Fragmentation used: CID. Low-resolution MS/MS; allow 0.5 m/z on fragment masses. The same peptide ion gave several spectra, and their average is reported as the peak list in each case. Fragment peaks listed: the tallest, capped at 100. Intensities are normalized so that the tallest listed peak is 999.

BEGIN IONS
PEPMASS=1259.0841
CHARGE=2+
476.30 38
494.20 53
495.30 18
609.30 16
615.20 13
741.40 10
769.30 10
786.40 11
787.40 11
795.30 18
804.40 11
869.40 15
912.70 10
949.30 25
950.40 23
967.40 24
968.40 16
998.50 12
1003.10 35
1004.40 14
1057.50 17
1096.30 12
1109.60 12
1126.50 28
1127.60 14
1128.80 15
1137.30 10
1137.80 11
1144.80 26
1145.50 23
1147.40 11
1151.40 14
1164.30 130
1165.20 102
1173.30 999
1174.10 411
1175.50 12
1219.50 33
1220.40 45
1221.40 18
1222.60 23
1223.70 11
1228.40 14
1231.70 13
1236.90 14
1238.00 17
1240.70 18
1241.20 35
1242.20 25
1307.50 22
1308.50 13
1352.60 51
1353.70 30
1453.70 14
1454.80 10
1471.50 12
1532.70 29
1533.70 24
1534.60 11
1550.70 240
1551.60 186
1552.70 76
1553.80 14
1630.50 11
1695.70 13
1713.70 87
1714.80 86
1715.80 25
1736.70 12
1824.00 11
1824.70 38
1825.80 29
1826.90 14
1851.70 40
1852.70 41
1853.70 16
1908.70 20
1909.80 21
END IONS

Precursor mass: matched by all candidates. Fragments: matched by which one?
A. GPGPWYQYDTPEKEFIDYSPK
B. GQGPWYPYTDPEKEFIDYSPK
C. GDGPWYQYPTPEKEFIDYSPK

GDGPWYQYPTPEKEFIDYSPK, candidate C. Ion matches (b and y): 13 for A, 12 for B and 18 for C.

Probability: 99%
Fragment matches: 476.30 -> y4-H2O, 494.20 -> y4, 495.30 -> y4 isotope, 869.40 -> y7, 949.30 -> b8-H2O, 967.40 -> b8, 968.40 -> b8 isotope, 1003.10 -> y16^2, 1126.50 -> y9, 1127.60 -> y9 isotope, 1164.30 -> y19-H2O^2, 1173.30 -> y19^2, 1352.60 -> y11, 1353.70 -> y11 isotope, 1532.70 -> y13-H2O, 1550.70 -> y13, 1551.60 -> y13 isotope, 1713.70 -> y14, 1714.80 -> y14 isotope, 1908.70 -> b16, 1909.80 -> b16 isotope